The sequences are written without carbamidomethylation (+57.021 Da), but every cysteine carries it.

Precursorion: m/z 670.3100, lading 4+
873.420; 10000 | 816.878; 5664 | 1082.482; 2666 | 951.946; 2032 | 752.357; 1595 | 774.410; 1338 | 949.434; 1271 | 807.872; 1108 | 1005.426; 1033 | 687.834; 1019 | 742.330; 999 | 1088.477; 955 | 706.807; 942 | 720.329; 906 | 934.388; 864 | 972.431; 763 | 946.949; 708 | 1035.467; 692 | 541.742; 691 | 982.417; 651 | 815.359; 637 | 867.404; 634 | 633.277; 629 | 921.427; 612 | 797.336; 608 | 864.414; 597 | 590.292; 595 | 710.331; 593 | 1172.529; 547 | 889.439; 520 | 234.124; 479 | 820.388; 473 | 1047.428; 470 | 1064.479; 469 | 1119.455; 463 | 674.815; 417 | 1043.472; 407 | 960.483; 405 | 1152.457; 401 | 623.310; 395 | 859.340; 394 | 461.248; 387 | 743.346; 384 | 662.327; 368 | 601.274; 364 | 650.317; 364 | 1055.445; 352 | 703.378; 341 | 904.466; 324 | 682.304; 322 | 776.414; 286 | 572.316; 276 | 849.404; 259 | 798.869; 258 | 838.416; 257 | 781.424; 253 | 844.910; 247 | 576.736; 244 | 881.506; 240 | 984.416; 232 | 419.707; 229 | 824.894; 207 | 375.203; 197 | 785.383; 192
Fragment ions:
682.30  y6
797.34  y7
934.39  y8
1005.43  y9
1152.46  y10
576.74  y10 2+
633.28  y11 2+
706.81  y12 2+
742.33  y13 2+
798.87  y14 2+
838.42  b7
419.71  b7 2+
1082.48  b9
541.74  b9 2+
601.27  y11-CH4SO 2+
674.82  y12-CH4SO 2+
710.33  y13-CH4SO 2+
820.39  b7-H2O
949.43  b8-H2O
1064.48  b9-H2O
864.41  b15-NH3 2+
Peptide call: VKHEQTDEDIAFLM[Oxidation]AHDSDDFAK
Assignment confidence: good, 90%
Formula: C115H172N30O42S | Calculated monoisotopic mass: 2677.1966 Da | Error: +5.3 ppm | Explained intensity: 27% | Backbone bonds with an ion: 10 of 22 | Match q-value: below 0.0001
Likely also present: NFLEEEREADALEQGTR, 3+, precursor 669.65. Ions: b3 375.20, y4 461.25, y5 590.29, y6 703.38, y7 774.41, y8 889.44

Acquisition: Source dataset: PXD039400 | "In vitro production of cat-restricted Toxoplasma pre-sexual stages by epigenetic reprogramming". Organisms in this study: Homo sapiens and Toxoplasma gondii RH. Conditions of this sample: strain: RH AP2XII-1 mAID / AP2XI-2 mAID; material: infected human foreskin fibroblast cells; genotype: AP2XII-1 and AP2XI-2 conditional double knockdown (auxin-inducible degron); treatment: indole-3-acetic acid (AP2 depletion); time: 48 h; medium: DMEM with 10% fetal bovine serum. The digest was prepared with trypsin. MS instrument: Q Exactive HF.